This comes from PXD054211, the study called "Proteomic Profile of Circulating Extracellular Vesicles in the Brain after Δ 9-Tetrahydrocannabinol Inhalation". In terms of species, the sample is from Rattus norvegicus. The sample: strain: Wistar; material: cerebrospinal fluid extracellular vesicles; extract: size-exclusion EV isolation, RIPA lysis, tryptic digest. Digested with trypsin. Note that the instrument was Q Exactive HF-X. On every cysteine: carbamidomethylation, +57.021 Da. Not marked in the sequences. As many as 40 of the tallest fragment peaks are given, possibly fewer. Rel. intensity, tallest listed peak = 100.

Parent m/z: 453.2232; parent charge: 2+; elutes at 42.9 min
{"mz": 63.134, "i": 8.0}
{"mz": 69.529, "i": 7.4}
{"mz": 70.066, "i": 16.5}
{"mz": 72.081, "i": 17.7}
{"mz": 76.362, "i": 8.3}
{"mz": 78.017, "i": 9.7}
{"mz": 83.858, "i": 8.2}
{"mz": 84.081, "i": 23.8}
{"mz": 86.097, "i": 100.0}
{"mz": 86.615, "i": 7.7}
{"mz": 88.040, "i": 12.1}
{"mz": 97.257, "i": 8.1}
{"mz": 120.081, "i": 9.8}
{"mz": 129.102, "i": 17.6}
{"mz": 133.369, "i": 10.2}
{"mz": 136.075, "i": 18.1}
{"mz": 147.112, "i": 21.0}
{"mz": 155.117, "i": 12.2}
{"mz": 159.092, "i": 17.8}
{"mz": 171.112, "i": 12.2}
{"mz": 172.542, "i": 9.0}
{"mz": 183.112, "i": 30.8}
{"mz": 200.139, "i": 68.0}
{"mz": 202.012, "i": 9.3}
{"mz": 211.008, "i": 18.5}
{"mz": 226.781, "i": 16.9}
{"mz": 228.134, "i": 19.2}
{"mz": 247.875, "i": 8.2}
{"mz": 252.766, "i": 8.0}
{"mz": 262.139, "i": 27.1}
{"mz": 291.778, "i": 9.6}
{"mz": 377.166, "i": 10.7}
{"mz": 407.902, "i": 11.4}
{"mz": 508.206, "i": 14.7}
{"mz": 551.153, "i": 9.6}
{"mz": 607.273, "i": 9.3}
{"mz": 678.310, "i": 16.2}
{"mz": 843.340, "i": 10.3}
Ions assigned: 86.097 = immonium L/I, 200.139 = a2, 262.139 = y2, 84.081 = immonium K-NH3, 147.112 = y1, 228.134 = b2, 72.081 = immonium V, 129.102 = y1-H2O, 678.310 = y6, 508.206 = y4, 171.112 = int(AV), 88.040 = immonium D, 377.166 = y3, 607.273 = y5
Candidate: NLAVMDDK (confidence 99%)
Mods: none | Explained intensity: 57% | Bond coverage: 6 of 7 | From protein: Spectrin alpha chain, erythrocytic 1 (Spta1, D4A678) | Location: 310-317 | Order not shown by the fragments: N1-L2